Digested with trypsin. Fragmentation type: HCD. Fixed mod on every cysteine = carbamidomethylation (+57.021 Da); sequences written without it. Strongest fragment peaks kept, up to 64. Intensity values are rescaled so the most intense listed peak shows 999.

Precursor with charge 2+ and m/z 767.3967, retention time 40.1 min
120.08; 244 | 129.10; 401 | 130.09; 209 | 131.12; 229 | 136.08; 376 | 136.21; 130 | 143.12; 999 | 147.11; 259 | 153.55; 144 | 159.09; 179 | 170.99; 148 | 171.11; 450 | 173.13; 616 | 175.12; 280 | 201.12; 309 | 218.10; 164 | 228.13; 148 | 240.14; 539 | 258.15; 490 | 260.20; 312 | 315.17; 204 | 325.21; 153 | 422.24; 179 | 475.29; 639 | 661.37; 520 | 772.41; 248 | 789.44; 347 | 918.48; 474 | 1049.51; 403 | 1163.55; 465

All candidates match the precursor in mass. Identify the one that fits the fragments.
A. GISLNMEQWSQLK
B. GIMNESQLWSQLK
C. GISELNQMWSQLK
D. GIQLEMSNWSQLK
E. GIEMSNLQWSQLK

A; GISLNMEQWSQLK. Per candidate, the matched b and y ions number 10 for A, 5 for B, 6 for C, 5 for D and 6 for E.

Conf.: 99%
Peak assignments: {"147.11": "y1 +K", "260.20": "y2 +L", "475.29": "y4 +SQ", "661.37": "y5 +W", "789.44": "y6 +Q", "918.48": "y7 +E", "1049.51": "y8 +M", "1163.55": "y9 +N", "171.11": "b2 +GI", "258.15": "b3 +S", "129.10": "y1-H2O", "130.09": "y1-NH3", "772.41": "y6-NH3", "240.14": "b3-H2O", "143.12": "a2", "173.13": "IS-CO internal", "201.12": "IS internal", "228.13": "LN internal", "159.09": "imm(W)"}